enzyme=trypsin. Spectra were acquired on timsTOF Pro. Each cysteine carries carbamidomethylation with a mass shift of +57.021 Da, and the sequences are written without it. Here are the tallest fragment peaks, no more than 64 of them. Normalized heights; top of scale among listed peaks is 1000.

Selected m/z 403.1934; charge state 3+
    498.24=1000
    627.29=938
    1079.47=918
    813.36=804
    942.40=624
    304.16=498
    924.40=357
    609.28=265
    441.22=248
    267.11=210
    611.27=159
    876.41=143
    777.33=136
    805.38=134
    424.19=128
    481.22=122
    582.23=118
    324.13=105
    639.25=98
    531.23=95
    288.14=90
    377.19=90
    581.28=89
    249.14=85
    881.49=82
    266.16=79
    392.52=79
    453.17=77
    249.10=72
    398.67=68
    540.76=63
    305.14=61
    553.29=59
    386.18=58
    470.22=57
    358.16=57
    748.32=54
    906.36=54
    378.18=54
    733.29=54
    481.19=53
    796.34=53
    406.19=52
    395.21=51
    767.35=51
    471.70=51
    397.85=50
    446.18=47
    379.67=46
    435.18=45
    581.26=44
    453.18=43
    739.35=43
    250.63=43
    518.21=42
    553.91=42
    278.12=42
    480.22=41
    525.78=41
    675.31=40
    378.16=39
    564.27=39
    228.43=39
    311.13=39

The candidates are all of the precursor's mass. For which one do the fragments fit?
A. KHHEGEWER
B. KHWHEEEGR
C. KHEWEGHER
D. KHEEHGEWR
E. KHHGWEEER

The answer is C, KHEWEGHER.

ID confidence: 0.99
Assigned peaks: y2 (304.16) | y3 (441.22) | y4 (498.24) | y5 (627.29) | y6 (813.36) | y7 (942.40) | y7 2+ (471.70) | y8 (1079.47) | b2 (266.16) | b3 (395.21) | b4 (581.28) | b6 (767.35) | y3-NH3 (424.19) | y4-NH3 (481.22) | y5-H2O (609.28) | y5-H2O 2+ (305.14) | y6-NH3 (796.34) | y6-NH3 2+ (398.67) | y7-H2O (924.40) | y8-H2O 2+ (531.23) | b2-NH3 (249.14) | b3-H2O (377.19) | b3-NH3 (378.18) | a4 (553.29) | a6 (739.35) | internal-HE-H2O (249.10) | internal-HE (267.11) | internal-EGH (324.13) | internal-EGHE (453.17)